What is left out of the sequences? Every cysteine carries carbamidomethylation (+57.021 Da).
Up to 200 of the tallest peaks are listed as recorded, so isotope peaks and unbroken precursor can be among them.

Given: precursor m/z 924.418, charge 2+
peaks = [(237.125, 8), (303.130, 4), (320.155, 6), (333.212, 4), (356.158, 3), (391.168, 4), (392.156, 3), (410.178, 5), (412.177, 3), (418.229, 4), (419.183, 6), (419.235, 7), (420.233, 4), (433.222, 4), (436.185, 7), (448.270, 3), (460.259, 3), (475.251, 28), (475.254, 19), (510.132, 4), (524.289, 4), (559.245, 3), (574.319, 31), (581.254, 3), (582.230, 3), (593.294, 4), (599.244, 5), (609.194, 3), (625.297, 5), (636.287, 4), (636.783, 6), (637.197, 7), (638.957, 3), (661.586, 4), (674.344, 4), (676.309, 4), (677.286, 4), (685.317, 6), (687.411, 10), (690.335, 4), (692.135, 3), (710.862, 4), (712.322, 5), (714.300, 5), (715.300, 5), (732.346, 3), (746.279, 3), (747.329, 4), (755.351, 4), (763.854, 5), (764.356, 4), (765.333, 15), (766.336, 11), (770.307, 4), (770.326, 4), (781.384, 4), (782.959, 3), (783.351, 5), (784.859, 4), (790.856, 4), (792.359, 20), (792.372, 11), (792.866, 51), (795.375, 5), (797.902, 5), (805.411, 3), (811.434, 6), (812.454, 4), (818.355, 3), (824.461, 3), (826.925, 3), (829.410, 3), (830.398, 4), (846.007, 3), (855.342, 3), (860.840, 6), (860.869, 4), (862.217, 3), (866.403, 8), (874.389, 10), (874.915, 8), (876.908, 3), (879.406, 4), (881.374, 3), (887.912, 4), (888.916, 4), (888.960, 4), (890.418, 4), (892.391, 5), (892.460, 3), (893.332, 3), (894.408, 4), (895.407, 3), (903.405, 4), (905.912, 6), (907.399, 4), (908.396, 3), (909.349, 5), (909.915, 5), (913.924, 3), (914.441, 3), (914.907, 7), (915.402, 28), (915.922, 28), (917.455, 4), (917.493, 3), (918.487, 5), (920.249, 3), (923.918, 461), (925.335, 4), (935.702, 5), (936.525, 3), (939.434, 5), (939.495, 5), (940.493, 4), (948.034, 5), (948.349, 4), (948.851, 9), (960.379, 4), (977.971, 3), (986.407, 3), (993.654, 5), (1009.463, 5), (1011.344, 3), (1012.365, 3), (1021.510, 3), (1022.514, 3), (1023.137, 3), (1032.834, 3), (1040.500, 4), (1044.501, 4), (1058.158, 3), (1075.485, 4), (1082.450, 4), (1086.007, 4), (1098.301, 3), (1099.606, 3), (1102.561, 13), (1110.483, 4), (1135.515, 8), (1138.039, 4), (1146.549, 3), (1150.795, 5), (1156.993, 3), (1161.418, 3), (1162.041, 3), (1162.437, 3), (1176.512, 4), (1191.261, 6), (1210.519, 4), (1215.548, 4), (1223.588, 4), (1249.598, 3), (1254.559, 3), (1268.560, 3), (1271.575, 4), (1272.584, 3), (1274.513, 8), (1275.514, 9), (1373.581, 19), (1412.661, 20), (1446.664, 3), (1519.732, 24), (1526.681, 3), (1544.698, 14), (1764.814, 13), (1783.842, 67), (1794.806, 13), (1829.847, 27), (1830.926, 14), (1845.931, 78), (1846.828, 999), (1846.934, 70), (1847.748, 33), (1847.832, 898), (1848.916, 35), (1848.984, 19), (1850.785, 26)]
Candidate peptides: {"TYGNYM(ox)YDHIVGPSSK": 0.90}
Modified residues: oxidation on M6 | Monoisotopic mass: 1846.8196 Da | Explained intensity: 31% | Backbone bonds with an ion: 11 of 15 | Observed mass: 1846.821 Da | Order not shown by the fragments: T1-Y2, P13-K16
Fragment ions:
237.125 → a2
418.229 → y4
436.185 → b4
475.251 → y5
574.319 → y6
593.294 → y11-CH4SO++
599.244 → b5
625.297 → y11++
746.279 → b6
763.854 → y13++
764.356 → y13++ iso1
783.351 → y14-H2O++
792.359 → y14++
824.461 → y8
909.349 → b7
915.402 → p-H2O++
939.495 → y9
940.493 → y9 iso1
960.379 → b8-CH4SO
1102.561 → y10
1161.418 → b9
1210.519 → b10-CH4SO
1249.598 → y11
1274.513 → b10
1275.514 → b10 iso1
1373.581 → b11
1412.661 → y12
1526.681 → y13
1847.832 → p

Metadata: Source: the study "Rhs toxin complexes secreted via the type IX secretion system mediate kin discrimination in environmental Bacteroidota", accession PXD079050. Sampled organism(s): Chryseobacterium nematophagum. Protease: trypsin. What were the spectra measured on? timsTOF HT.